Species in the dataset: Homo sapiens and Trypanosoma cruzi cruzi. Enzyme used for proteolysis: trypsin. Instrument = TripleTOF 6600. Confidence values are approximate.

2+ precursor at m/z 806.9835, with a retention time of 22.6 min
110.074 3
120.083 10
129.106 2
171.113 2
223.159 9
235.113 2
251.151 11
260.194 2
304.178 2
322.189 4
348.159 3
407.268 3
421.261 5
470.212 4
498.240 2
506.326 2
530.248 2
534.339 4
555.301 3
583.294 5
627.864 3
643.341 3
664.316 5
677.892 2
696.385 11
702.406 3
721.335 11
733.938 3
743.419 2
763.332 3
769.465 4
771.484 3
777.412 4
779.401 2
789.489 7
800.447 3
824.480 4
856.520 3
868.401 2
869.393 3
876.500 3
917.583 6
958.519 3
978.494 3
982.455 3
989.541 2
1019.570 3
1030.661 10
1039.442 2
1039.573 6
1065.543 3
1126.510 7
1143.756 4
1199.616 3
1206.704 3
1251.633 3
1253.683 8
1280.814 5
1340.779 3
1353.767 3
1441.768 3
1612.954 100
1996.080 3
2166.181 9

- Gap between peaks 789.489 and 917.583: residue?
  The separation is 128.094, consistent with lysine (K) at residue mass 128.095.

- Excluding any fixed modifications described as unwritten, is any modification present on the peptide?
  No reportable modification.

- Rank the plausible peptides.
  #1 FGQHLIKPSVVFLK | firm

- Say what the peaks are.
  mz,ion
1612.954,prec
696.385,b6
1030.661,y9
120.083,imm F
789.489,y7
917.583,y8
1280.814,y11
583.294,b5
470.212,b4
1143.756,y10
824.480,b7
407.268,y3
733.938,b13²⁺
1353.767,b12
110.074,imm H
555.301,a5
771.484,y7-H2O
1206.704,b11
260.194,y2
506.326,y4

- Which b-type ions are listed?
  b4, b5, b6, b7, b11, b12 and b13.